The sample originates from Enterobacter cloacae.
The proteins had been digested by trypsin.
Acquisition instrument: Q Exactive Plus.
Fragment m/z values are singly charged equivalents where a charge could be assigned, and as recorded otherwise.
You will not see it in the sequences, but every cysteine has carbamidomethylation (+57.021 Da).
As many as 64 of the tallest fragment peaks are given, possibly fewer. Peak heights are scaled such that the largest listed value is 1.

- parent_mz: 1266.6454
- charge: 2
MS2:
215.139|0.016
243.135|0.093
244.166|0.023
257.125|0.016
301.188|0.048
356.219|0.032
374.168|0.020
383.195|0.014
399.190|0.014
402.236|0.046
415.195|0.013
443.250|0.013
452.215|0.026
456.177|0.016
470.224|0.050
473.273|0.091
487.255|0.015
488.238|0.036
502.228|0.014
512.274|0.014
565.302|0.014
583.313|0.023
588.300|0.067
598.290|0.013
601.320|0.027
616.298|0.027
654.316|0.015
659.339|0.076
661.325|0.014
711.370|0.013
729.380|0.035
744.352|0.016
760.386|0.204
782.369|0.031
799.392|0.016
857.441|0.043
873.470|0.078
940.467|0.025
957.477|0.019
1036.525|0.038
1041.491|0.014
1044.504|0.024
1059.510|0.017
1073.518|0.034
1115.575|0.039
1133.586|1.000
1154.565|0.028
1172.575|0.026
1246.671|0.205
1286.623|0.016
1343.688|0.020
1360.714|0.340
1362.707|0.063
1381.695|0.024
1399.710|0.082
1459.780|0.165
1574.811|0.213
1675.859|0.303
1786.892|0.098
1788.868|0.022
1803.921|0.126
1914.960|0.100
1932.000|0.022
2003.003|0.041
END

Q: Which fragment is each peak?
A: y2 at 244.17; y3 at 301.19; y4 at 402.24; y5 at 473.27; y6 at 588.30; y7 at 659.34; y8 at 760.39; y9 at 873.47; y10 at 1036.53; y11 at 1133.59; y12 at 1246.67; y13 at 1360.71; y14 at 1459.78; y15 at 1574.81; y16 at 1675.86; y17 at 1803.92; y19 at 2003.00; b2 at 243.14; b3 at 356.22; b4 at 443.25; b6 at 601.32; b7 at 729.38; b8 at 857.44; b10 at 1073.52; b11 at 1172.58; b12 at 1286.62; b13 at 1399.71; y11-H2O at 1115.58; y13-NH3 at 1343.69; y17-NH3 at 1786.89; y18-NH3 at 1914.96; b5-H2O at 512.27; b6-H2O at 583.31; b7-H2O at 711.37; b11-H2O at 1154.57; b13-H2O at 1381.70; a2 at 215.14; int QQ at 257.13; int SSAQ at 374.17; int SAQQ at 415.20; int PYITAD at 661.33

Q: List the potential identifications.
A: IELSSAQQTDVNLPYITADATGPK, probability 99%

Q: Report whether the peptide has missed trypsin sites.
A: No site was missed.

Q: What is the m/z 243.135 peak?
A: You are looking at b2 at m/z 243.135, which corresponds to the first 2 residues (IE), charge 1+.